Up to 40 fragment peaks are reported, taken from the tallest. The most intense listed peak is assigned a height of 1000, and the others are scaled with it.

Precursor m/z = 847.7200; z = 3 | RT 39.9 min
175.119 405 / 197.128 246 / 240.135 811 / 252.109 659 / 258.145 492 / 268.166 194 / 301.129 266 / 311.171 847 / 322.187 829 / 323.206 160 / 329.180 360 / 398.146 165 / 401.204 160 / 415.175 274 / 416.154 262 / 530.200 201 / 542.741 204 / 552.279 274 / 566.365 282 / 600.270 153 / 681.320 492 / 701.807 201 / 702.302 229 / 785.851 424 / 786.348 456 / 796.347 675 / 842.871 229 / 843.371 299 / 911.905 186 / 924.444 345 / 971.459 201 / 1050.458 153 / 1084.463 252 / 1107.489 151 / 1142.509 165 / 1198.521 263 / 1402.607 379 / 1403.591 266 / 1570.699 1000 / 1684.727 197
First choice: [Carbamyl]-LTALDYHNPAGFNC[Carbamidomethyl]KDETEFR (confident)
Modifications: carbamylation on the N-terminus and carbamidomethylation on C14 | Chemical formula: C110H161N31O37S | Mass error: -0.3 ppm | Share of listed intensity explained: 87% | Bonds covered: 14 of 20 | Precursor neutral mass: 2540.138 Da | Order not fixed by the main ion series: L1-T2, D5-H7, P9-A10, G11-F12, T18-E19
Fragment ions:
- 175.119: y1
- 322.187: y2
- 552.279: y4
- 681.320: y5
- 796.347: y6
- 924.444: y7
- 1084.463: y8
- 542.741: y8++
- 1198.521: y9
- 1402.607: y11
- 701.807: y11++
- 1570.699: y13
- 785.851: y13++
- 1684.727: y14
- 842.871: y14++
- 1050.458: y17++
- 1142.509: y19++
- 258.145: b2
- 329.180: b3
- 971.459: b8
- 240.135: b2-H2O
- 311.171: b3-H2O
- 252.109: int HN
- 301.129: int YH
- 401.204: int TALD
- 415.175: int YHN
- 416.154: int DYH
- 530.200: int DYHN
- 702.302: y11++ isotope
- 786.348: y13++ isotope
- 843.371: y14++ isotope

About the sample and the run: In terms of species, the sample is from Homo sapiens. Recorded for this sample: material: lung tissue; clinical group: lung squamous cell carcinoma tumor; method: label-free LC-MS/MS, Q Exactive, basic reversed-phase fractionation; fraction: bRPLC fraction 06. The peptides result from digestion with trypsin. The fragments were produced by HCD.